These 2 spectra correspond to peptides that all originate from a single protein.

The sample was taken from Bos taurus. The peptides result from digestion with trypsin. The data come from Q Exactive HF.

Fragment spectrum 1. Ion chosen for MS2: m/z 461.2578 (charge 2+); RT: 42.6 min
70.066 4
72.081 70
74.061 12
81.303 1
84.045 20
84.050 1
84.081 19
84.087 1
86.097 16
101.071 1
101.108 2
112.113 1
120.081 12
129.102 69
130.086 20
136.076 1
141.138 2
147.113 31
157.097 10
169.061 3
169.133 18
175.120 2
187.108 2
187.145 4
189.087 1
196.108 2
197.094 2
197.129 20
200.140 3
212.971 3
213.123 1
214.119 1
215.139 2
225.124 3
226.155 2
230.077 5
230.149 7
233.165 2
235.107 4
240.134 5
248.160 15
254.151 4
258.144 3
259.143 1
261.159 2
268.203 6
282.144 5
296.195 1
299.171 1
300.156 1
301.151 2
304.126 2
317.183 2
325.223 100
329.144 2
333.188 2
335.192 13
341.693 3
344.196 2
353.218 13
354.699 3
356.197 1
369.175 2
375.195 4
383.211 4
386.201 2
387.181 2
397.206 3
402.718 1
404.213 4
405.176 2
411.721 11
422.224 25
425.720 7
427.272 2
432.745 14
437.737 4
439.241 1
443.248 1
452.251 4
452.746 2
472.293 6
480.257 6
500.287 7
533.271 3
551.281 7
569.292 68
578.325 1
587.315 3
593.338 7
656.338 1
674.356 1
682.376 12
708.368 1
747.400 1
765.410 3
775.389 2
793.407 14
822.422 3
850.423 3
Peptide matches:
  GVT(-18.01)LFSSTK | 0.90
Peak assignments: 72.081 -> V immonium, 74.061 -> T immonium, 84.081 -> K-NH3 immonium, 86.097 -> L/I immonium, 101.108 -> K immonium, 120.081 -> F immonium, 129.102 -> a2, 130.086 -> y1-NH3, 147.113 -> y1, 157.097 -> b2, 169.133 -> internal T(-18.01)L-CO, 189.087 -> internal ST, 197.129 -> internal T(-18.01)L, 230.149 -> y2-H2O, 233.165 -> internal LF-CO, 235.107 -> internal FS, 240.134 -> b3, 248.160 -> y2, 261.159 -> internal LF, 296.195 -> internal VT(-18.01)L, 317.183 -> y3-H2O, 325.223 -> a4, 335.192 -> y3, 341.693 -> y6(2+), 344.196 -> internal T(-18.01)LF, 353.218 -> b4, 383.211 -> y7(2+), 404.213 -> y4-H2O, 422.224 -> y4, 432.745 -> y8(2+), 452.251 -> parent-H2O(2+), 452.746 -> parent-NH3(2+), 472.293 -> a5, 500.287 -> b5, 551.281 -> y5-H2O, 569.292 -> y5, 587.315 -> b6, 656.338 -> b7-H2O, 674.356 -> b7, 682.376 -> y6, 747.400 -> y7-H2O, 765.410 -> y7

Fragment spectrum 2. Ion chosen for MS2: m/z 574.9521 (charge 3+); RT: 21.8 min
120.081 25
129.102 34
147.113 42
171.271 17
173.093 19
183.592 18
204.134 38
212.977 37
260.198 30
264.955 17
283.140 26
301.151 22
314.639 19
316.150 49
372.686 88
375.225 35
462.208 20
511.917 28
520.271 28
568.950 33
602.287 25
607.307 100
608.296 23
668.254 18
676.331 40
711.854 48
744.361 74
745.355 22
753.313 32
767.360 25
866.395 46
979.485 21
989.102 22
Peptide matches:
  ATQAHEN(+0.98)IIHSSGATGK | 0.95
Peak assignments: 129.102 -> y1-H2O, 147.113 -> y1, 173.093 -> b2, 204.134 -> y2, 283.140 -> b3-H2O, 301.151 -> b3, 372.686 -> y8(2+), 520.271 -> y6, 568.950 -> parent-H2O(3+), 602.287 -> b11(2+), 607.307 -> y7, 676.331 -> y13(2+), 711.854 -> y14(2+), 744.361 -> y8, 753.313 -> b7, 767.360 -> y15-NH3(2+), 866.395 -> b8, 979.485 -> b9

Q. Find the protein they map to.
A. Zeta-crystallin (CRYZ, O97764).

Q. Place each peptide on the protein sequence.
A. GVTLFSSTK (268-276), ATQAHENIIHSSGATGK (308-324).

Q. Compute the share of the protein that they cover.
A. 26 of 330 residues, which is 8%.